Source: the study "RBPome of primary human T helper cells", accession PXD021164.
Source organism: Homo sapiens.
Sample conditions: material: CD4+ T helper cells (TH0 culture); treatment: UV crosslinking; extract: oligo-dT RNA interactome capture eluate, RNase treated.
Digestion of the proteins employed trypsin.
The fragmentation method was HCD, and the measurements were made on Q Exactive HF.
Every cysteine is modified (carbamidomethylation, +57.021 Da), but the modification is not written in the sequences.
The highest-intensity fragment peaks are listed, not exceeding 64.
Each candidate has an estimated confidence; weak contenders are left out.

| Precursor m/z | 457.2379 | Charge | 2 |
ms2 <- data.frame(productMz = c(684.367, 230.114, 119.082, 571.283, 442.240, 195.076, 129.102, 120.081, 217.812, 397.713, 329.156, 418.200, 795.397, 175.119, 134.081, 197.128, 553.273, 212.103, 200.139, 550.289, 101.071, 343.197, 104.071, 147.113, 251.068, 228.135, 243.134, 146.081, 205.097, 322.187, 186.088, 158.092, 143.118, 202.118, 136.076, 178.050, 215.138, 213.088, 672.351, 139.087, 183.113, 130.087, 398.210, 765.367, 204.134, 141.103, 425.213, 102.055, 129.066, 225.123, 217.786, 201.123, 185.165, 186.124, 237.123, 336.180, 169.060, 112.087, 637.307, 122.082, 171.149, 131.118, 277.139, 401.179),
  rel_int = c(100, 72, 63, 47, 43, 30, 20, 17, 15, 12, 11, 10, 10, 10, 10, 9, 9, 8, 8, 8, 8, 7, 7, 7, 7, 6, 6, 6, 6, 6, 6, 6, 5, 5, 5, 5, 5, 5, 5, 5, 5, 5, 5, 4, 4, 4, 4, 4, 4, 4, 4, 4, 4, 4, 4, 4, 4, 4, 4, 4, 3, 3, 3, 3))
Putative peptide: TQLEIN[-17.0265]GR
Probability: 0.40
Not ruled out: something unlisted, 0.60
Explained peaks: y6 at 684.367 | b2 at 230.114 | y5 at 571.283 | y4 at 442.240 | y7-H2O^2 at 397.713 | y3 at 329.156 | y7-NH3 at 795.397 | y1 at 175.119 | y5-H2O at 553.273 | b2-H2O at 212.103 | imm. Q at 101.071 | b3 at 343.197 | int. LE at 243.134 | y1-NH3 at 158.092 | a2 at 202.118 | int. LE-CO at 215.138 | b2-NH3 at 213.088 | y4-NH3 at 425.213 | imm. E at 102.055 | int. LE-H2O at 225.123 | imm. R-NH3 at 112.087 | y5-H2O^2 at 277.139